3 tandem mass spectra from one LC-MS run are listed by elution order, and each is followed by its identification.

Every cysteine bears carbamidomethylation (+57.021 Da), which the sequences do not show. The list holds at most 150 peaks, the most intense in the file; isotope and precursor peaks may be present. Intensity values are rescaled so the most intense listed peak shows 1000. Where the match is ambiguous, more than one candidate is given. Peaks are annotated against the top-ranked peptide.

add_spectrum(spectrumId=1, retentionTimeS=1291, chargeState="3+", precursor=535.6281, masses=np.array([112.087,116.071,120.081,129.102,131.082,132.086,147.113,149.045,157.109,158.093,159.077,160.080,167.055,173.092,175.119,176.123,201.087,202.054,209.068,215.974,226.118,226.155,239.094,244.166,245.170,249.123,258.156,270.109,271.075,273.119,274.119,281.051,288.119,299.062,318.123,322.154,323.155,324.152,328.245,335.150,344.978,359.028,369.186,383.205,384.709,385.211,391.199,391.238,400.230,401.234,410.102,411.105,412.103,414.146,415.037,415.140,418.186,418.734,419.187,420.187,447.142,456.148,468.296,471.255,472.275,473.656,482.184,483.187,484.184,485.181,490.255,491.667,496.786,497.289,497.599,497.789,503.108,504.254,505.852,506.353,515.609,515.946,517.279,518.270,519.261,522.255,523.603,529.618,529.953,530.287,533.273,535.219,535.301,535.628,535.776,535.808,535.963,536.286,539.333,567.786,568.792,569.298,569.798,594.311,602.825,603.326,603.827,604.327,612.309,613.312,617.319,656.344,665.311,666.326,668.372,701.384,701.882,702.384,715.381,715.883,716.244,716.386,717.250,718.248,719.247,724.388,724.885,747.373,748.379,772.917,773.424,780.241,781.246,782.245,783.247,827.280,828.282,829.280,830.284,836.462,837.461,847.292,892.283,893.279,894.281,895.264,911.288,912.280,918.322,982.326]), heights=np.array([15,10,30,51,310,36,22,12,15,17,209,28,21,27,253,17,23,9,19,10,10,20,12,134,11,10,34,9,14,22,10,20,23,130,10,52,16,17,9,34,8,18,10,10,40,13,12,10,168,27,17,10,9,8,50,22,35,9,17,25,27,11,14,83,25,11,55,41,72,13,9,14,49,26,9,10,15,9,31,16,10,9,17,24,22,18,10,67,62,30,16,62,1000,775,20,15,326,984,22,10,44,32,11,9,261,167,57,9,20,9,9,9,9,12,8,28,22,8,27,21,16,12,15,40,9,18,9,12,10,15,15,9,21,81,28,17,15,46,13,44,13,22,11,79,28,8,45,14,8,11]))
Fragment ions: 175.119 is y1; 468.296 is y4; 539.333 is y5; 668.372 is y6; 836.462 is y8; 418.734 is y8^2+; 496.786 is y9^2+; 602.825 is y11^2+; 724.388 is y13^2+; 400.230 is b3; 612.309 is b5; 384.709 is b6^2+; 533.273 is b9^2+; 568.792 is b10^2+; 617.319 is b11^2+; 715.381 is b13^2+; 157.109 is y1-H2O; 158.093 is y1-NH3; 383.205 is b3-NH3; 529.618 is parent-NH3^3+; 369.186 is int. PDR; 112.087 is imm(R-NH3); 176.123 is y1 isotope; 385.211 is b6^2+ isotope; 401.234 is b3 isotope; 497.289 is y9^2+ isotope; 497.789 is y9^2+ 2nd isotope; 529.953 is parent-NH3^3+ isotope; 530.287 is parent-NH3^3+ 2nd isotope; 569.298 is b10^2+ isotope; 569.798 is b10^2+ 2nd isotope; 603.326 is y11^2+ isotope; 603.827 is y11^2+ 2nd isotope; 604.327 is y11^2+ 3rd isotope; 613.312 is b5 isotope; 715.883 is b13^2+ isotope; 716.386 is b13^2+ 2nd isotope; 724.885 is y13^2+ isotope; 837.461 is y8 isotope
Sequence: RKDPDRPAEAPPVR at M+1
Match confidence: 99%

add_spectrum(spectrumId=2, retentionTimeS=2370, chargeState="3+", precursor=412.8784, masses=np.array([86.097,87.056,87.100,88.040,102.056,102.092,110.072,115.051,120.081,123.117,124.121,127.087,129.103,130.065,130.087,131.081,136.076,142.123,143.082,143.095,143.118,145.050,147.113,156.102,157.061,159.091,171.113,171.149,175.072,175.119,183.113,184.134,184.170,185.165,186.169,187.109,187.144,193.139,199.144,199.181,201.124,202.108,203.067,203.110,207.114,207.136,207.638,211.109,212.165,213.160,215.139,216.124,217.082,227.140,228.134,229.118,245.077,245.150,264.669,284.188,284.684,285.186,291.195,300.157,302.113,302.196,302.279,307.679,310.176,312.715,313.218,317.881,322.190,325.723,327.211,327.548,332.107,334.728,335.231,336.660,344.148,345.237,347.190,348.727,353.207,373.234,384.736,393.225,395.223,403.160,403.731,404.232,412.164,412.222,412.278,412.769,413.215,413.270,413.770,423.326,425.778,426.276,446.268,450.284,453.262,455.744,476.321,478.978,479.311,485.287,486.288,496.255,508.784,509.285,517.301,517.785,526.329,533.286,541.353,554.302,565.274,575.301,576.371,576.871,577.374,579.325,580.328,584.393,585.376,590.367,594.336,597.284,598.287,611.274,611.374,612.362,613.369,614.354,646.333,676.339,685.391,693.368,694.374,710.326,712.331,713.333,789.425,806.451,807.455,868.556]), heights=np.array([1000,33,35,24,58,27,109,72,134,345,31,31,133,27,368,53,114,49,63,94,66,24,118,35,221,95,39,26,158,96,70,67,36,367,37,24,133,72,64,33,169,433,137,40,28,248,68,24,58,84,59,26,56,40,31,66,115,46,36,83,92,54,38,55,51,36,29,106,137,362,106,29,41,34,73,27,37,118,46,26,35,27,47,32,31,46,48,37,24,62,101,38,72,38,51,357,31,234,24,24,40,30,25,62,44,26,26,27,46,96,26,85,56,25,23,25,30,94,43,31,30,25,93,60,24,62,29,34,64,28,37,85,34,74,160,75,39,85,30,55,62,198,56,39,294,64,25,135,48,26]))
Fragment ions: 147.113 is y1; 450.284 is y3; 579.325 is y4; 693.368 is y5; 347.190 is y5^2+; 806.451 is y6; 403.731 is y6^2+; 453.262 is y7^2+; 517.785 is y8^2+; 575.301 is y9^2+; 203.067 is b2; 332.107 is b3; 129.103 is y1-H2O; 130.087 is y1-NH3; 676.339 is y5-NH3; 789.425 is y6-NH3; 508.784 is y8-H2O^2+; 175.072 is a2; 344.148 is int. DEV; 86.097 is imm(L/I); 87.056 is imm(N); 88.040 is imm(D); 102.056 is imm(E); 120.081 is imm(F); 87.100 is imm(L/I) isotope; 404.232 is y6^2+ isotope; 509.285 is y8-H2O^2+ isotope; 580.328 is y4 isotope; 694.374 is y5 isotope; 807.455 is y6 isotope
Sequence: SDEVLNEFRK
Match confidence: 99%

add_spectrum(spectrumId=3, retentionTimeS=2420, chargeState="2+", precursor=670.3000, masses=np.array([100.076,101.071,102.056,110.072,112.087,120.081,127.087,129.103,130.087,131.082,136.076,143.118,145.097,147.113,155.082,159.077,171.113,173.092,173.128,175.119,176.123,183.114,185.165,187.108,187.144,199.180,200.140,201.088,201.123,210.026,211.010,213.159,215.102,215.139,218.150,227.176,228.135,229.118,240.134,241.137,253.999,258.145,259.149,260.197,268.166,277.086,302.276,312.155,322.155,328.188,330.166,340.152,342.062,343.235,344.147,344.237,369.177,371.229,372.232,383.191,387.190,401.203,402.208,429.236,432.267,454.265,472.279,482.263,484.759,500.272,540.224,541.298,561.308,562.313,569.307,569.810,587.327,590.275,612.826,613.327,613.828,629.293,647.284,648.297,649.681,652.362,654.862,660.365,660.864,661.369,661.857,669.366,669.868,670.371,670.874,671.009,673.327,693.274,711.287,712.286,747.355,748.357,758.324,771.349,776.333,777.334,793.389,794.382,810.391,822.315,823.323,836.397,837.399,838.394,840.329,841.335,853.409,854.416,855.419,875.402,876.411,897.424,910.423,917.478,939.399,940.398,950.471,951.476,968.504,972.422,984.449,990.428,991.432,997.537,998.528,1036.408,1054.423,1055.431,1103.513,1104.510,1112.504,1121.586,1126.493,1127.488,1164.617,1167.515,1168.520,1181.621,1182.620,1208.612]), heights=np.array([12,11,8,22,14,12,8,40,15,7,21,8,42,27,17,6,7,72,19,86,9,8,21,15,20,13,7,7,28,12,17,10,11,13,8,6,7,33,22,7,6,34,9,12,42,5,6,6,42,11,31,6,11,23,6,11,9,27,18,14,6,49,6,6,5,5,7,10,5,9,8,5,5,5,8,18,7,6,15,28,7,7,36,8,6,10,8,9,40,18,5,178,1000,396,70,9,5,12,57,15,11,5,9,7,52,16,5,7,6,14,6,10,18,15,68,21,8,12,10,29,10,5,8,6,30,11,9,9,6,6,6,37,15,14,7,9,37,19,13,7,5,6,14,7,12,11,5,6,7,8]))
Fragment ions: 175.119 is y1; 322.155 is y2; 540.224 is y3; 711.287 is y5; 840.329 is y6; 939.399 is y7; 1054.423 is y8; 1167.515 is y9; 173.092 is b2; 401.203 is b4; 500.272 is b5; 776.333 is y6-CH4SO; 822.315 is y6-H2O; 875.402 is y7-CH4SO; 990.428 is y8-CH4SO; 1036.408 is y8-H2O; 1103.513 is y9-CH4SO; 155.082 is b2-H2O; 268.166 is b3-H2O; 383.191 is b4-H2O; 482.263 is b5-H2O; 145.097 is a2; 472.279 is a5; 312.155 is int. TLD-H2O; 328.188 is int. LDV; 330.166 is int. TLD; 344.147 is int. DVE; 429.236 is int. TLDV; 102.056 is imm(E); 112.087 is imm(R-NH3); 176.123 is y1 isotope; 402.208 is b4 isotope; 712.286 is y5 isotope; 777.334 is y6-CH4SO isotope; 823.323 is y6-H2O isotope; 841.335 is y6 isotope; 876.411 is y7-CH4SO isotope; 940.398 is y7 isotope; 991.432 is y8-CH4SO isotope; 1055.431 is y8 isotope; 1104.510 is y9-CH4SO isotope; 1168.520 is y9 isotope
Sequence: ATLDVEGNW[Dioxidation]M[Oxidation]R
Match confidence: 90%

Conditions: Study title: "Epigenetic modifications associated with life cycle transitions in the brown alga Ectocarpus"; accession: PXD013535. Origin (species): Ectocarpus siliculosus. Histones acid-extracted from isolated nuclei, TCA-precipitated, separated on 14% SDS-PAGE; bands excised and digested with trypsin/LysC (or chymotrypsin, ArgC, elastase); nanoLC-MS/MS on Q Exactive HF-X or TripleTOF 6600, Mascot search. Recorded for this sample: strain: Ec32; material: histones from isolated nuclei; extract: acid-extracted histones, SDS-PAGE gel band, protease digest. enzyme=trypsin. Spectra from Q Exactive HF-X, fragmentation method HCD.